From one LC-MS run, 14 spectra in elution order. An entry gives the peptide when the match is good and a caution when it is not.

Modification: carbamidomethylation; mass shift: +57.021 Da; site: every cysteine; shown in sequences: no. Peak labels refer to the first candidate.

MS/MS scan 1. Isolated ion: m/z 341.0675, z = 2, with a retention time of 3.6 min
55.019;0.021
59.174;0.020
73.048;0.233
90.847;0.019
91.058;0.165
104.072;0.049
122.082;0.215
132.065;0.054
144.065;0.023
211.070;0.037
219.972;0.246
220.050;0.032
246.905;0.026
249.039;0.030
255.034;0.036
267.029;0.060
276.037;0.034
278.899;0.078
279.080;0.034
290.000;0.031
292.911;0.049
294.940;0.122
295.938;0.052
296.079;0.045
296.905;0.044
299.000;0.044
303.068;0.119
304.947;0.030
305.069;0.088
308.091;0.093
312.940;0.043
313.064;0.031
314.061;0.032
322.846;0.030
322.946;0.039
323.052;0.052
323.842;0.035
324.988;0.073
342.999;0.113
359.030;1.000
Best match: unknown

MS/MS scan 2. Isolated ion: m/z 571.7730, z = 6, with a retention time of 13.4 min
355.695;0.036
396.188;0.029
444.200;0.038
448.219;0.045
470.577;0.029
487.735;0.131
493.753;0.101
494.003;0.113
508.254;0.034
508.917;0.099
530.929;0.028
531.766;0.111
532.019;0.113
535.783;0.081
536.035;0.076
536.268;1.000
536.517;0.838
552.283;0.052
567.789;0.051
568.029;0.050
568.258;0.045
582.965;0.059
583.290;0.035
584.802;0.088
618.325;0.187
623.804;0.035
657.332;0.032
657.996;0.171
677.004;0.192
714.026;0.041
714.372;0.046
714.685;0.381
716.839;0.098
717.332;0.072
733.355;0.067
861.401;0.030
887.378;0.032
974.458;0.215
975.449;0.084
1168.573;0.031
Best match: unassigned

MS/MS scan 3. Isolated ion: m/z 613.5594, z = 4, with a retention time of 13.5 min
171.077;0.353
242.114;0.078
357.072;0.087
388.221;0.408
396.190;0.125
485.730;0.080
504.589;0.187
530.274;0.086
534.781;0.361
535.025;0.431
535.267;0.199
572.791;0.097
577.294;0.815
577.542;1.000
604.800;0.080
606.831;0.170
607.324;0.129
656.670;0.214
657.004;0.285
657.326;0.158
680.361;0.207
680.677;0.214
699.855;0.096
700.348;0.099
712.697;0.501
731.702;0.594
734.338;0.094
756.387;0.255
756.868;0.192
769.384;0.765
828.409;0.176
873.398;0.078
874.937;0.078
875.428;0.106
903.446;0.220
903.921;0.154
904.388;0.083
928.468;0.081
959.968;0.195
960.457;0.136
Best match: not identified

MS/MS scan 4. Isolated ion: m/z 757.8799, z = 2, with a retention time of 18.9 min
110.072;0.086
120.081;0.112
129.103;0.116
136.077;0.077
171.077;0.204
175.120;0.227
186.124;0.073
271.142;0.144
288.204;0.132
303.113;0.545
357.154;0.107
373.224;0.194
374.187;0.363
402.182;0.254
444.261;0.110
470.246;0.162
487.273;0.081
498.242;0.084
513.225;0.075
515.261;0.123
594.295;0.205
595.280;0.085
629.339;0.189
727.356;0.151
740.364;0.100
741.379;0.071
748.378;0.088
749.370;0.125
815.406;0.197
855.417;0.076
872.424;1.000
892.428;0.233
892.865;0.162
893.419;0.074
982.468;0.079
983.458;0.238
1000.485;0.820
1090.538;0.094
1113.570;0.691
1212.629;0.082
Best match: none found

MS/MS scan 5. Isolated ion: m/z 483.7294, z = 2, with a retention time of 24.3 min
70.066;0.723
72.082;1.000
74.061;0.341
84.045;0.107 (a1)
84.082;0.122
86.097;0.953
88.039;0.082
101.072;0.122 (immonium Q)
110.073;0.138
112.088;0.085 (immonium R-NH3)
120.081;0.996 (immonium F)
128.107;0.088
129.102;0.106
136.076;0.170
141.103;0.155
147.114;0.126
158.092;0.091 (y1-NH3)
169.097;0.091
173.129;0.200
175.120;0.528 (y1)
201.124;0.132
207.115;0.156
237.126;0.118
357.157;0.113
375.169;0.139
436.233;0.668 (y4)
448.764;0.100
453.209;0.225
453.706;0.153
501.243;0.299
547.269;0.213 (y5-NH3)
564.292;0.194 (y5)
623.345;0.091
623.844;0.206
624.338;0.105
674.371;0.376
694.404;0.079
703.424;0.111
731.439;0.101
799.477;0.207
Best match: [Gln->pyro-Glu]-QGSFQGGFR
Match confidence: about even, 60%

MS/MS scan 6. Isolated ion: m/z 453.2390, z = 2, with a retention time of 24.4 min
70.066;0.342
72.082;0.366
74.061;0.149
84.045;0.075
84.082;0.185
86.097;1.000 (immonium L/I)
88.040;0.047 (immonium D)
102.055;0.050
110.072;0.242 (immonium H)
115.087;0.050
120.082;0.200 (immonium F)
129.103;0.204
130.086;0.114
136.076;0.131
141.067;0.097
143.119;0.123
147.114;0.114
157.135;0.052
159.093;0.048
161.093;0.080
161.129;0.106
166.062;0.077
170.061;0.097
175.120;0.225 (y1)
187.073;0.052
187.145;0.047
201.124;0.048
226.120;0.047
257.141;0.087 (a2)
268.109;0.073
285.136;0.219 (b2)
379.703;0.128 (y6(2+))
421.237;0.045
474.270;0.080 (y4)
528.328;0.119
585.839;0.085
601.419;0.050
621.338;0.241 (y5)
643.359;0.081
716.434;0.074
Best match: FHFAIDR
Match confidence: more likely than not, 80%

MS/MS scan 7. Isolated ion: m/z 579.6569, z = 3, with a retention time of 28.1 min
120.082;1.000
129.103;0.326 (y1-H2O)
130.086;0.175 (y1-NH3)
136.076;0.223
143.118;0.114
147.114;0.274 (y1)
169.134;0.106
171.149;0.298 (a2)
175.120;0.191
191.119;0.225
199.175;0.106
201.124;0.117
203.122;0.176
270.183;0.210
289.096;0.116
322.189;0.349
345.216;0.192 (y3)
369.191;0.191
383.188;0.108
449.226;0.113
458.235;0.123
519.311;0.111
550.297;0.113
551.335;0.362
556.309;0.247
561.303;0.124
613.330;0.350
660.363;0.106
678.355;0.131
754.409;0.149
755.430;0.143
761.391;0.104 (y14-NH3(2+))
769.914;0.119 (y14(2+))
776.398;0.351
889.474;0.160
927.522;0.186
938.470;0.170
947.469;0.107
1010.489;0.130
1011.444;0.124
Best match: VVSISSEHLEPITPTK
Match confidence: less likely, 35%

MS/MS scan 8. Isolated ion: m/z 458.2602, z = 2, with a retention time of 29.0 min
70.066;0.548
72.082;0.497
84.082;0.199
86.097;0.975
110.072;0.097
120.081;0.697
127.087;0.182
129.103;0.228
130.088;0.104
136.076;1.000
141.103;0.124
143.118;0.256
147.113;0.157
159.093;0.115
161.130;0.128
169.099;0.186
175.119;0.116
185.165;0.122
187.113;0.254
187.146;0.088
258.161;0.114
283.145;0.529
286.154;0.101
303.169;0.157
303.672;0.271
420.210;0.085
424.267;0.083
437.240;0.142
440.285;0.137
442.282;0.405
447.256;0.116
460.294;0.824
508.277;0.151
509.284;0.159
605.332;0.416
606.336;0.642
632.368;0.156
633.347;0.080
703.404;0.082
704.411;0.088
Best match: no reliable match

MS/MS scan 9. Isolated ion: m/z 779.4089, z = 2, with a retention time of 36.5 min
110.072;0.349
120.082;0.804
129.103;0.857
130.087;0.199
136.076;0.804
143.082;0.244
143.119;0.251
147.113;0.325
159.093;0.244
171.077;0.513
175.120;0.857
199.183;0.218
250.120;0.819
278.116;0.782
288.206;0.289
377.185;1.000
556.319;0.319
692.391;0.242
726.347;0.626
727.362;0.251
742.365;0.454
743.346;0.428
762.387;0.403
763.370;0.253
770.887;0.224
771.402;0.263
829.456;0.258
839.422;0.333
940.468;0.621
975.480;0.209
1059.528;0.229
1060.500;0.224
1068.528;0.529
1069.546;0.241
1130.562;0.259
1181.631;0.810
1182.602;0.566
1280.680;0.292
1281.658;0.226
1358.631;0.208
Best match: not identified

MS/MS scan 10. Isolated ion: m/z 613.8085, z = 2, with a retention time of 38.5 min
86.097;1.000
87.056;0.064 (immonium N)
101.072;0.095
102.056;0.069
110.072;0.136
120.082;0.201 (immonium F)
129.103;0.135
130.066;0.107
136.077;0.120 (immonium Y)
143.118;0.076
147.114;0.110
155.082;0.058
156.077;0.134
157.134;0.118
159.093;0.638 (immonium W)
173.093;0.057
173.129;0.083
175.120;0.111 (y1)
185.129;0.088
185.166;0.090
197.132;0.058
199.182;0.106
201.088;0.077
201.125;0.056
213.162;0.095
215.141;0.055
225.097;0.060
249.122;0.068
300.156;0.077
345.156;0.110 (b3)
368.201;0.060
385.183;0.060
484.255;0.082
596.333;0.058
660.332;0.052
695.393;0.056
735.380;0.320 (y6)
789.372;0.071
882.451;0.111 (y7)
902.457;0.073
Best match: TGWFPSNYVR
Match confidence: about even, 45%

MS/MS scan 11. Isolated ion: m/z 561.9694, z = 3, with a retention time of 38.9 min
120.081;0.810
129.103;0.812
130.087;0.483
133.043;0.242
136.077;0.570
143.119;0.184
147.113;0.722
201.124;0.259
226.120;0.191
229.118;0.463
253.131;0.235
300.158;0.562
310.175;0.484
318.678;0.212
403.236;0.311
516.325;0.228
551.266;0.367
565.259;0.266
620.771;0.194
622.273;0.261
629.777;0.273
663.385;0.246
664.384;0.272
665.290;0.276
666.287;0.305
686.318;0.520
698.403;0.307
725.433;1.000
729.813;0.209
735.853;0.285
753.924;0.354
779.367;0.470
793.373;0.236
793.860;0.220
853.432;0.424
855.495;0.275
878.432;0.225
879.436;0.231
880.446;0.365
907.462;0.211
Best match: none found

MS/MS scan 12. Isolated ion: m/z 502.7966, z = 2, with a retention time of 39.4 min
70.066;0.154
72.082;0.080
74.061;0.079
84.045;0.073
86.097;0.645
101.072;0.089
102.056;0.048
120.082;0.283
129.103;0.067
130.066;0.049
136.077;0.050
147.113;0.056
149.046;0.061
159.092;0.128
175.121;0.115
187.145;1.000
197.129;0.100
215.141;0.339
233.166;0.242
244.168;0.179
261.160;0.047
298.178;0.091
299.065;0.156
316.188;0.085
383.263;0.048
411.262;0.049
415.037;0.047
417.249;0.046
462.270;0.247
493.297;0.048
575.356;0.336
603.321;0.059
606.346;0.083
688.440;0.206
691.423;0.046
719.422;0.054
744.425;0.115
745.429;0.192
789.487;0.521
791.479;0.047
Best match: unidentified

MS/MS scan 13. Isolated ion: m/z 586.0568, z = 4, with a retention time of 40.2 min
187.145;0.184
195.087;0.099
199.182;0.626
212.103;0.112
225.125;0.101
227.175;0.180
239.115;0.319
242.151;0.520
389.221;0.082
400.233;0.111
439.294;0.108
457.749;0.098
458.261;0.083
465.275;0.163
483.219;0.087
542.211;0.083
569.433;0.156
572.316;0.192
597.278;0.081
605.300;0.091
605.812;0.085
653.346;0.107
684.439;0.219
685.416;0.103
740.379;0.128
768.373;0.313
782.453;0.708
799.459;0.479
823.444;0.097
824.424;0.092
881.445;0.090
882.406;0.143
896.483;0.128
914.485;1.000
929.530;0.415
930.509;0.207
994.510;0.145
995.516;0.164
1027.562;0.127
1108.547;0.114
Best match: no reliable match

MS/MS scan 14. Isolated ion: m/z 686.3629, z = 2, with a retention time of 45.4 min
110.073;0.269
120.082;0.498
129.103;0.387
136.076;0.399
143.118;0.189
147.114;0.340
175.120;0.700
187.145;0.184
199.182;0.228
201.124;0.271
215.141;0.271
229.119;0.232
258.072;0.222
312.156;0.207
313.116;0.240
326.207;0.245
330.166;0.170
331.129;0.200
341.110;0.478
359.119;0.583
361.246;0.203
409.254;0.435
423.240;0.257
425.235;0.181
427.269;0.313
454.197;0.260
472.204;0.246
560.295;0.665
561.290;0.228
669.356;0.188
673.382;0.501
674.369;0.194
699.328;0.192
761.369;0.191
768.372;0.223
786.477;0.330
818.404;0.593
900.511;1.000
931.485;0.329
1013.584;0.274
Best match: none found

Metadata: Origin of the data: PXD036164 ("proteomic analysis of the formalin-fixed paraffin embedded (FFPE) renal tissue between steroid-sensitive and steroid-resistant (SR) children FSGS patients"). Sample from Homo sapiens. Pediatric focal segmental glomerulosclerosis patients were compared by steroid response to find proteins and pathways linked to steroid resistance. Formalin-fixed paraffin-embedded renal biopsies from steroid-sensitive and steroid-resistant patients were profiled by label-free LC-MS/MS proteomics. Digestion: trypsin. Run on Q Exactive HF, fragmented with HCD.